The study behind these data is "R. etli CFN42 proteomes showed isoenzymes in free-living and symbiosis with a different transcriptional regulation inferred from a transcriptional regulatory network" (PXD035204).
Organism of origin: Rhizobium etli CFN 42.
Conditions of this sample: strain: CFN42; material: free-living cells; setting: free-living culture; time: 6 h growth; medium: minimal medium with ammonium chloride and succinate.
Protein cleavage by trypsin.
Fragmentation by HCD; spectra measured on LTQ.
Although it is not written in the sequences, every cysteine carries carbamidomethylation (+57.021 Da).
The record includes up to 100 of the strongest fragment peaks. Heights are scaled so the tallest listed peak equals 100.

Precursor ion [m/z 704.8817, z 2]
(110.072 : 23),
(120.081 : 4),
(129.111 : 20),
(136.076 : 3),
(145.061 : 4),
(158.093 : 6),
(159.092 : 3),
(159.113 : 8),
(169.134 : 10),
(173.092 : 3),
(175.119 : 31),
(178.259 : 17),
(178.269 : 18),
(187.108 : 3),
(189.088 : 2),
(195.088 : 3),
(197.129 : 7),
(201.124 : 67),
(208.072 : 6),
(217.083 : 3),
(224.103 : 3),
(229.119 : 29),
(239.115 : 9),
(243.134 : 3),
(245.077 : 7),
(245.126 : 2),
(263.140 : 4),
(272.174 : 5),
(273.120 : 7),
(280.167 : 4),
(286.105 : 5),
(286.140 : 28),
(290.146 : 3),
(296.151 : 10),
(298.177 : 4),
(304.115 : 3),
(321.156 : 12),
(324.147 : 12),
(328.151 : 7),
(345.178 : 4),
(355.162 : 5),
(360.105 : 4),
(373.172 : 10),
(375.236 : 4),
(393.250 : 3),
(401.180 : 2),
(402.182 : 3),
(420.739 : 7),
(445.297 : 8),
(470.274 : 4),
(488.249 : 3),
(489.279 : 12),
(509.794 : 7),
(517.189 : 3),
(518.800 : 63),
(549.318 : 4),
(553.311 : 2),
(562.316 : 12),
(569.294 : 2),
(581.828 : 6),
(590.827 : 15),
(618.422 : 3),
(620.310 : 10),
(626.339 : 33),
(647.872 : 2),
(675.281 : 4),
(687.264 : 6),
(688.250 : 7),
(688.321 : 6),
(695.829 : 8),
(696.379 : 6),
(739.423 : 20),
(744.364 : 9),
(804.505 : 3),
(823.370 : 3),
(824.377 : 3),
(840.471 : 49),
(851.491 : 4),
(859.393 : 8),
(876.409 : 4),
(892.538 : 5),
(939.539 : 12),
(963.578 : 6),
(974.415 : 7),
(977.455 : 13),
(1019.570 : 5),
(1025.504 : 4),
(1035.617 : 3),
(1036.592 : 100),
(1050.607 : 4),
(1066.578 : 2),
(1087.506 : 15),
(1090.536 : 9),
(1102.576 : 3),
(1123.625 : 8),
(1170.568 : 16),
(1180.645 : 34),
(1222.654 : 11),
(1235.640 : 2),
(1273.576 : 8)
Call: DIGSPVTLHNSIR (tentative); or DIGSPVTLHNSLR (tentative)
These differ only by I and L, which have the same mass.
Fragment matches under the best match: 110.07 = imm(H) | 145.06 = int GS | 158.09 = y_1-NH3 | 169.13 = int PV-CO | 175.12 = y_1 | 197.13 = int PV | 201.12 = a_2 | 229.12 = b_2 | 280.17 = int PVT-H2O | 286.14 = b_3 | 298.18 = int PVT | 345.18 = a_4 | 355.16 = b_4-H2O | 373.17 = b_4 | 375.24 = y_3 | 420.74 = y_7^2 | 470.27 = y_8^2 | 489.28 = y_4 | 509.79 = y_9-H2O^2 | 518.80 = y_9^2 | 553.31 = y_10-H2O^2 | 562.32 = y_10^2 | 569.29 = b_6 | 590.83 = y_11^2 | 626.34 = y_5 | 739.42 = y_6 | 840.47 = y_7 | 939.54 = y_8 | 1019.57 = y_9-NH3 | 1036.59 = y_9 | 1123.63 = y_10 | 1180.65 = y_11